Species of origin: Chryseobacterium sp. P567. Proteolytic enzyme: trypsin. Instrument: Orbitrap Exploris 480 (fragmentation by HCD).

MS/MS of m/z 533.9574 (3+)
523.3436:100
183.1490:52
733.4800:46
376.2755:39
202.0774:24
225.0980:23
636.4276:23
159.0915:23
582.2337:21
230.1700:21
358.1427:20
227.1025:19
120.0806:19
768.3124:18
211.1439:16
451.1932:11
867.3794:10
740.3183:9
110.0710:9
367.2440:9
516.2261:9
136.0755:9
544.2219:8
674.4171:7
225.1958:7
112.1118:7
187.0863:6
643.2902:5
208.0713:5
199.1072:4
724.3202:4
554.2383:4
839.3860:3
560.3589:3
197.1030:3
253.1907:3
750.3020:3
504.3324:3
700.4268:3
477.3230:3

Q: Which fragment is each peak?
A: {"y1": 376.28, "y2": 523.34, "y3": 636.43, "y4": 733.48, "y4 2+": 367.24, "b2": 225.10, "b4": 451.19, "b5": 582.23, "b6": 768.31, "b7": 867.38, "b6-H2O": 750.30, "a2": 197.10, "a5": 554.24, "a6": 740.32, "a7": 839.39, "internal-PI-CO": 183.15, "internal-PE-CO": 199.11, "internal-PI": 211.14, "internal-PE": 227.10, "internal-PEM": 358.14, "internal-PEMW": 544.22, "internal-PEMWV": 643.29, "imm H": 110.07, "imm F": 120.08, "imm W": 159.09, "cleaved tag": 230.17}

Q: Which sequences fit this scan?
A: SHPEMWVPIFK[TMT6plex] (prob. 99%)

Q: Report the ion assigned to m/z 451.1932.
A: Ion b4 is the peak at m/z 451.1932: the first 4 residues (SHPE), charge 1+.